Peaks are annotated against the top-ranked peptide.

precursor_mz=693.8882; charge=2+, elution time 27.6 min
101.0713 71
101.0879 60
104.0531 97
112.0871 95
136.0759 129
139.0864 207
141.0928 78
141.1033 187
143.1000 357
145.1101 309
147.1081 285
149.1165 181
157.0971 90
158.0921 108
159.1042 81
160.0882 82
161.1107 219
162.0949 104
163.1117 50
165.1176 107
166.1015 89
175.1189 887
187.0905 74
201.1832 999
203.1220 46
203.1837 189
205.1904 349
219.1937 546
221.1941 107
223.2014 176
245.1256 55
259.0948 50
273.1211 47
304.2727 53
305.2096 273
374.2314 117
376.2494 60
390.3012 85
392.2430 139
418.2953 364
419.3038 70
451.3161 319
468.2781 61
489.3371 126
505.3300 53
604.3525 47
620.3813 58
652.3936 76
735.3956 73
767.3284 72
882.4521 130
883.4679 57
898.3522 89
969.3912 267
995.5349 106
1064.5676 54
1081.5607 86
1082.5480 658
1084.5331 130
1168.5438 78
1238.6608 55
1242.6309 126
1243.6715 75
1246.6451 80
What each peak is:
175.1189	y1 +R
604.3525	y5
735.3956	y6 +M
882.4521	y7 +F
995.5349	y8 +L
392.2430	b1 +[iTRAQ8plex]-S
505.3300	b2 +L
652.3936	b3 +F
158.0921	y1-NH3
245.1256	y2-NH3
101.0713	imm Q
104.0531	imm M
112.0871	imm R-NH3
Candidate: [iTRAQ8plex]-SLFMQTLSR
Conf.: confident
Modifications: an iTRAQ 8-plex tag on the N-terminus
Elemental formula: C54[13C]7H103N16[15N]O17S
Monoisotopic mass: 1385.7644 Da
Precursor mass error: -1.8 ppm
Backbone bonds with an ion: 5 of 8
From protein: Coatomer subunit alpha (A0A3Q1EP41)
Location: 955-963
Observed mass: 1385.762 Da
Order not shown by the fragments: Q5-S8

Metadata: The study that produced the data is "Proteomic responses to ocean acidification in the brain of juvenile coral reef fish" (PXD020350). Sample from Acanthochromis polyacanthus. Sample details: material: whole brain; time: juvenile, 5 weeks old; extract: protein, tryptic peptides, SCX fractionated; mixed channels: control and elevated CO2 (short-term, long-term, inter-generational) for sensitive and tolerant parental phenotypes. Proteins were subjected to digestion with trypsin. These spectra were measured on Q Exactive HF.